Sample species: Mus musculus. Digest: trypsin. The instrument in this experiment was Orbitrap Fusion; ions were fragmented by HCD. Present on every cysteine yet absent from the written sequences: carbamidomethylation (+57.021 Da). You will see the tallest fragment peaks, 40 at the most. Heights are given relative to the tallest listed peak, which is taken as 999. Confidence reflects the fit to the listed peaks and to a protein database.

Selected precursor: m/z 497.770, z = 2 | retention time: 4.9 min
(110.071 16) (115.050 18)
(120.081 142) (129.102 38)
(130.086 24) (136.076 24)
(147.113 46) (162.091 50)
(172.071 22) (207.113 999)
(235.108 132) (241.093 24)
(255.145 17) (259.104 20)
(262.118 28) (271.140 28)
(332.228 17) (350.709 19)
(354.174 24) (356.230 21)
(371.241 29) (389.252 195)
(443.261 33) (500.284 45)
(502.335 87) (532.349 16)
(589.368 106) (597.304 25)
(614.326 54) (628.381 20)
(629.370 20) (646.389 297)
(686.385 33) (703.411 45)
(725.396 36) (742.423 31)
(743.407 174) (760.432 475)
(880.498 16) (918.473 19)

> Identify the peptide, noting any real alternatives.
SFNGSLK(+114.04)K (0.99)

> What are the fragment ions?
* 147.113 = y1
* 389.252 = y2
* 502.335 = y3
* 589.368 = y4
* 646.389 = y5
* 760.432 = y6
* 235.108 = b2
* 129.102 = y1-18
* 130.086 = y1-17
* 371.241 = y2-18
* 628.381 = y5-18
* 742.423 = y6-18
* 743.407 = y6-17
* 207.113 = a2
* 172.071 = internal-NG
* 241.093 = internal-NGS-18
* 259.104 = internal-NGS
* 262.118 = internal-FN
* 356.230 = internal-LK(+114.04)
* 443.261 = internal-SLK(+114.04)
* 500.284 = internal-GSLK(+114.04)
* 120.081 = Imm-F

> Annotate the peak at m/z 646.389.
Peak at m/z 646.389, assigned y5: the last 5 residues (GSLKK), charge 1+.